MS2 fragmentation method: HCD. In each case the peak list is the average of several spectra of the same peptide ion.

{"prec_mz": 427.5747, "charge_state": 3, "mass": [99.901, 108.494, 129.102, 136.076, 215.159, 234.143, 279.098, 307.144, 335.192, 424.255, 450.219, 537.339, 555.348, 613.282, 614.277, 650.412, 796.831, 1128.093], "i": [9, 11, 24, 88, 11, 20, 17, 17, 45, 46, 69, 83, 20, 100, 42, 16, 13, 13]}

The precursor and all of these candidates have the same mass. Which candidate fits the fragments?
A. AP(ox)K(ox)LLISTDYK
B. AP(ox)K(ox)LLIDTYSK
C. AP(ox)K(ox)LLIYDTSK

C, peptide AP(ox)K(ox)LLIYDTSK. b and y ion matches: 3 for A, 4 for B and 6 for C.

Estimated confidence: 99%
Fragment annotation: 129.102 = y1-18, 136.076 = immonium Y, 234.143 = y2, 279.098 = int YD, 307.144 = y5^2, 335.192 = y3, 424.255 = b4-18, 450.219 = y4, 537.339 = b5-18, 555.348 = b5, 613.282 = y5, 614.277 = y5 M+1